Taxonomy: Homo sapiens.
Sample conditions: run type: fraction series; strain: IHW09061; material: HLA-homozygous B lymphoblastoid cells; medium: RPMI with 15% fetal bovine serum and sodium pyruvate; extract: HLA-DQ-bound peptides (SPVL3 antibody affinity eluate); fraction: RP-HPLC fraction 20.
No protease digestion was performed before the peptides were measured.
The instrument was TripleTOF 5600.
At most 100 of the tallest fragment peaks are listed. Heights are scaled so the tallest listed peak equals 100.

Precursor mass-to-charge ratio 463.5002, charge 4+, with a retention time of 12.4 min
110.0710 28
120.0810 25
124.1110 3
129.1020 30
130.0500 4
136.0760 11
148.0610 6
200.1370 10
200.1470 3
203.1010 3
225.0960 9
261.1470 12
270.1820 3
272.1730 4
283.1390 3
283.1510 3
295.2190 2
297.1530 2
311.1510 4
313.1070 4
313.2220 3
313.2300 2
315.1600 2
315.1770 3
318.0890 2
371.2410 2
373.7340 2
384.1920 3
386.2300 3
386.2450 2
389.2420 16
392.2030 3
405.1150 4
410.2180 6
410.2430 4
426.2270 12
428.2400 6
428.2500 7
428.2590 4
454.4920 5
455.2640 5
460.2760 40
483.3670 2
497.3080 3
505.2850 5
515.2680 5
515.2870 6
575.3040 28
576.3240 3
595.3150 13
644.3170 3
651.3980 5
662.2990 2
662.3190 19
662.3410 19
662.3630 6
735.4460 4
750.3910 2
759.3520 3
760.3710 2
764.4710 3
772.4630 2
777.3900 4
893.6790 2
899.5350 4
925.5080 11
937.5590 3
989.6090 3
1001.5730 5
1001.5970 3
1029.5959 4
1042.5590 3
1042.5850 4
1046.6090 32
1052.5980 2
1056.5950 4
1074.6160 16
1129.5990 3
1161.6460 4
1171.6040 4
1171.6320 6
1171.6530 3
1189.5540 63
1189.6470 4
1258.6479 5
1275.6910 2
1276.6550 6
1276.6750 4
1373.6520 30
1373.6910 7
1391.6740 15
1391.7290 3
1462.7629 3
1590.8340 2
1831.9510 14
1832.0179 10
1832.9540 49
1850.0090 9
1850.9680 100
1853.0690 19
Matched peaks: 148.0610: y1 +E, 261.1470: y2 +I, 389.2420: y3 +K, 460.2760: y4 +A, 575.3040: y5 +D, 662.3410: y6 +S, 225.0960: b2 +HS, 410.2180: b4 +GK, 651.3980: b6 +IK, 764.4710: b7 +I, 1074.6160: b9 +YF, 1189.6470: b10 +D, 595.3150: b10²⁺, 1276.6750: b11 +S, 426.2270: b11³⁺, 1391.6740: b12 +D, 1462.7629: b13 +A, 1590.8340: b14 +K, 130.0500: y1-H2O, 371.2410: y3-H2O, 644.3170: y6-H2O, 759.3520: y7-H2O, 392.2030: b4-H2O, 505.2850: b5-H2O, 373.7340: b7-H2O²⁺, 455.2640: b8-H2O²⁺, 1056.5950: b9-H2O, 1171.6320: b10-H2O, 1258.6479: b11-H2O, 1373.6910: b12-H2O, 1046.6090: a9, 1161.6460: a10, 1850.9680: parent, 313.2220: int(AKI), 386.2450: int(SGKI), 428.2500: int(DAKI), 483.3670: int(KIKI), 110.0710: imm H, 120.0810: imm F, 136.0760: imm Y
Putative peptide: HSGKIKIYFDSDAKIE, 0.99
Modified residues: none; Calculated monoisotopic mass: 1849.9574 Da; Mass error: +7.7 ppm; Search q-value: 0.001; Protein: Mucolipin-2 (MCOLN2, Q8IZK6); Residues: 257-272; Taxon: Homo sapiens; Observed mass: 1849.972 Da; Residues the ladder does not order: H1-S2, G3-K4, I5-K6, Y8-F9